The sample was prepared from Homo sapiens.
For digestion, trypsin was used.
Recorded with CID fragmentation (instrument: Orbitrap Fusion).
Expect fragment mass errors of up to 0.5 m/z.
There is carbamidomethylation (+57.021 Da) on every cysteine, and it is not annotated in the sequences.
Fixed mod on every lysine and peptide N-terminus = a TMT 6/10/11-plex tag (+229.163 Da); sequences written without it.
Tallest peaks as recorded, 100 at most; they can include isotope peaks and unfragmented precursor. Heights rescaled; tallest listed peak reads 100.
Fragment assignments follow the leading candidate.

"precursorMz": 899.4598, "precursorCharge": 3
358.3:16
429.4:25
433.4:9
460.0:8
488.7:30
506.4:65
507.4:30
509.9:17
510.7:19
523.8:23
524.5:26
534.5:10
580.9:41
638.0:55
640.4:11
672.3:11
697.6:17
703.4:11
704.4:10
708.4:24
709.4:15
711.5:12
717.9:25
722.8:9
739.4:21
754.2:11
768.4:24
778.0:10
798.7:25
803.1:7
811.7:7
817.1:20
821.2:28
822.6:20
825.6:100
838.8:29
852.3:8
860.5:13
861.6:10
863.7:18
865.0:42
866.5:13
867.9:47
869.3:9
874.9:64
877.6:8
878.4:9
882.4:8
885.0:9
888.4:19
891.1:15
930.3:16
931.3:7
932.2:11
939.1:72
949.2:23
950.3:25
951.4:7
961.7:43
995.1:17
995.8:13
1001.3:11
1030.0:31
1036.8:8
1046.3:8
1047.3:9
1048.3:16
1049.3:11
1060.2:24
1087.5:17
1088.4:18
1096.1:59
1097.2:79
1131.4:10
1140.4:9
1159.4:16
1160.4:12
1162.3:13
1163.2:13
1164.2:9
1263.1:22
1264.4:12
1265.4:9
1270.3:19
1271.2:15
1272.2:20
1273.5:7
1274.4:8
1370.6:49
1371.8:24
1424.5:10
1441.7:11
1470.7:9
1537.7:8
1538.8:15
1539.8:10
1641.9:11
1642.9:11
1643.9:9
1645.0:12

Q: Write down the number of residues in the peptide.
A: The peptide has 20 residues.

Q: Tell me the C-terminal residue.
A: Residue: arginine (R).

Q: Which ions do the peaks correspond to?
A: 460.0 = b4^2, 506.4 = y4, 523.8 = b6^2, 708.4 = y6, 852.3 = y15-H2O^2, 874.9 = b12^2, 995.1 = b14^2, 1096.1 = b16^2, 1273.5 = b8, 1537.7 = y13

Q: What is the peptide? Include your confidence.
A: KCNGGAINCTNVQISDSPFR
How sure: firm